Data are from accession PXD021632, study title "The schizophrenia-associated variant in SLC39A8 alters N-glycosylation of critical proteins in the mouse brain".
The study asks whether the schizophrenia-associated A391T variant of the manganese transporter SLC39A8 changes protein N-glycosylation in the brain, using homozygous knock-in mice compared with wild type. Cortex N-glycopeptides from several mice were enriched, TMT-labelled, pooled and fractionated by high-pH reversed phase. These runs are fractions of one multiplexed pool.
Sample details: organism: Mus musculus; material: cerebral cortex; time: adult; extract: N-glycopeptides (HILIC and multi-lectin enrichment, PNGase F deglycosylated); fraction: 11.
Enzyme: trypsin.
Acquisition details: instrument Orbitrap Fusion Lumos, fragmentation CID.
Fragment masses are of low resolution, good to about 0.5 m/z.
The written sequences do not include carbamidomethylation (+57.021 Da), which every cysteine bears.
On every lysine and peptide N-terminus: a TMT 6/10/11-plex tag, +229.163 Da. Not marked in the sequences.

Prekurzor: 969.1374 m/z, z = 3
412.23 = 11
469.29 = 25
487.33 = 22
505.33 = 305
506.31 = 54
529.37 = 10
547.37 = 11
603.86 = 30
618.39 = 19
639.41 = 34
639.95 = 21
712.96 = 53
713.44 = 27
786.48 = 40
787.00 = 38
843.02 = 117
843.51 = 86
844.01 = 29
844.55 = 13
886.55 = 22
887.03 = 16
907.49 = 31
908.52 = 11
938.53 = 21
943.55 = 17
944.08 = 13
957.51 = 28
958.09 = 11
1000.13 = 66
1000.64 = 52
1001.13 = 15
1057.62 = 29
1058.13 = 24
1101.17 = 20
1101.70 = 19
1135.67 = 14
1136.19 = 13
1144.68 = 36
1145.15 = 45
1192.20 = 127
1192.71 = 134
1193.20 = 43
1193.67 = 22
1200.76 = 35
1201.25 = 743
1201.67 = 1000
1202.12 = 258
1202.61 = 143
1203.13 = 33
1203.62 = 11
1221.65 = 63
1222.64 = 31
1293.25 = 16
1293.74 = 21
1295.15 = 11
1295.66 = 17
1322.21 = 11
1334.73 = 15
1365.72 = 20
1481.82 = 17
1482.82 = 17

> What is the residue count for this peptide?
The peptide has 27 residues.

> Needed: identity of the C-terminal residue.
Glycine, i.e. G.

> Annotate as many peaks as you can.
- 487.33: y6-H2O
- 505.33: y6
- 506.31: y6 isotope
- 603.86: b10(2+)
- 639.41: b11(2+)
- 712.96: b12(2+)
- 786.48: b13(2+)
- 843.02: b14(2+)
- 886.55: b15(2+)
- 907.49: y10
- 908.52: y10 isotope
- 1000.13: b17(2+)
- 1057.62: b18(2+)
- 1144.68: b20(2+)
- 1192.20: b21-H2O(2+)
- 1201.25: b21(2+)
- 1221.65: y13
- 1222.64: y13 isotope
- 1334.73: y14
- 1481.82: y15
- 1482.82: y15 isotope

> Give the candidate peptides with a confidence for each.
SPDSHPADGIAFFISNIDSSIPSGSTG
Match confidence: 99%